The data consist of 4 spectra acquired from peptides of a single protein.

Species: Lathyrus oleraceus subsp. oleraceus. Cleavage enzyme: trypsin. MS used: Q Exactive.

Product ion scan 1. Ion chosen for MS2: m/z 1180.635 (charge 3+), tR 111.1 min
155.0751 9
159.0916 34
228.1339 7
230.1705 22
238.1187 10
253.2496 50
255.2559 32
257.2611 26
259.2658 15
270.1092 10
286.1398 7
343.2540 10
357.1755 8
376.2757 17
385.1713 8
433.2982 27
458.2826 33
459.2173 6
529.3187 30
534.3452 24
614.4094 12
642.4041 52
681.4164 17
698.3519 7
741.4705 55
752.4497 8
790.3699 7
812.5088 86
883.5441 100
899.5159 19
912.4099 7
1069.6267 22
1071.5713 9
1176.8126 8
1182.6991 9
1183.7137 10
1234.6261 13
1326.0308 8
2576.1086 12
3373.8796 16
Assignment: [TMT6plex]-IDALVAAWLPGTEGQGVADVLYGDFAFTGK[TMT6plex] [99%]
Labelled peaks:
ion	m/z
y1	376.2757
y2	433.2982
y3	534.3452
y4	681.4164
y5	752.4497
y6	899.5159
y8	1071.5713
y9	1234.6261
b1	343.2540
b2	458.2826
b3	529.3187
b4	642.4041
b5	741.4705
b6	812.5088
b7	883.5441
b8	1069.6267
b9	1182.6991
a4	614.4094
internal GVA	228.1339
internal VAD	286.1398
internal PGTE	385.1713
Imm-W	159.0916
tag ion	230.1705

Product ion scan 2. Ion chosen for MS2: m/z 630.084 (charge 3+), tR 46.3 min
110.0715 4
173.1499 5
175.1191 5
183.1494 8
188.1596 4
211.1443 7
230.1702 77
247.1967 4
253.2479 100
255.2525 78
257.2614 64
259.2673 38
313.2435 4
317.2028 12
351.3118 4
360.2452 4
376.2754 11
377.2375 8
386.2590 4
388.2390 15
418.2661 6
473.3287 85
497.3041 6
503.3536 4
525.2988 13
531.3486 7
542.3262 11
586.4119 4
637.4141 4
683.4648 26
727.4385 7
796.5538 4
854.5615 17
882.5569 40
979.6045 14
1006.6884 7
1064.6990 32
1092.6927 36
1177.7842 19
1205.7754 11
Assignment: [TMT6plex]-SAHK[TMT6plex]PLLPLPK[TMT6plex] [99%]
Labelled peaks:
ion	m/z
y1	376.2754
y2	473.3287
y3	586.4119
y4	683.4648
y5	796.5538
y7	1006.6884
b1	317.2028
b2	388.2390
b3	525.2988
b4	882.5569
b5	979.6045
b6	1092.6927
b7	1205.7754
a2	360.2452
a3	497.3041
a4	854.5615
a6	1064.6990
a7	1177.7842
Imm-H	110.0715
tag ion	230.1702

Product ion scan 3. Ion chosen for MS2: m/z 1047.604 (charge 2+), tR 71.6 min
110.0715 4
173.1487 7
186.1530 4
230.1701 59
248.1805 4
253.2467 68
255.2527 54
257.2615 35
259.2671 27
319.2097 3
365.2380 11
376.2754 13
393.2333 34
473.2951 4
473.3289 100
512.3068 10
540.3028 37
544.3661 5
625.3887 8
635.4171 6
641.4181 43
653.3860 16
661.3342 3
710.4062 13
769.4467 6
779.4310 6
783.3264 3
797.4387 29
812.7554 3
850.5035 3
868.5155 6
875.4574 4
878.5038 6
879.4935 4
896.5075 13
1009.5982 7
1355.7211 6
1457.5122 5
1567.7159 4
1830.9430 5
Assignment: [TMT6plex]-YFIGSVLSGGGSVPAPK[TMT6plex] [99%]
Labelled peaks:
ion	m/z
y1	376.2754
y2	473.3289
y3	544.3661
y4	641.4181
b1	393.2333
b2	540.3028
b3	653.3860
b4	710.4062
b5	797.4387
b6	896.5075
b7	1009.5982
y15-NH3++	769.4467
b5-H2O	779.4310
b6-H2O	878.5038
a1	365.2380
a2	512.3068
a3	625.3887
a6	868.5155
tag ion	230.1701

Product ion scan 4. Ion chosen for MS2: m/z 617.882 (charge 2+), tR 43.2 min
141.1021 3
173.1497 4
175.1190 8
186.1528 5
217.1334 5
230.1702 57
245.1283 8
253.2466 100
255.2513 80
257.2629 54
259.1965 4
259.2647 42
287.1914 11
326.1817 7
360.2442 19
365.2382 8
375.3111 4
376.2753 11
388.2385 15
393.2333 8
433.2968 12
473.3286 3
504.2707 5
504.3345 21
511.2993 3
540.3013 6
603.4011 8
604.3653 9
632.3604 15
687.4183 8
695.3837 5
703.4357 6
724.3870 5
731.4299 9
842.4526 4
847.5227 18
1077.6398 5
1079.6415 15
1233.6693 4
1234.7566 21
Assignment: [TMT6plex]-GTPFVAGK[TMT6plex] [99%]
Labelled peaks:
ion	m/z
y1	376.2753
y2	433.2968
y3	504.3345
y4	603.4011
y6	847.5227
b1	287.1914
b2	388.2385
b4	632.3604
b5	731.4299
a1	259.1965
a2	360.2442
a4	604.3653
a5	703.4357
parent	1234.7566
tag ion	230.1702

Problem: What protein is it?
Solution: beta-glucosidase (KIW84_053220, A0A9D5AD22, Pisum sativum).

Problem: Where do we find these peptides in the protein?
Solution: YFIGSVLSGGGSVPAPK (71-87), GTPFVAGK (214-221), SAHKPLLPLPK (420-430), IDALVAAWLPGTEGQGVADVLYGDFAFTGK (560-589).

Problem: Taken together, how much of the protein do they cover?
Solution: Coverage = 66/627 residues = 11%.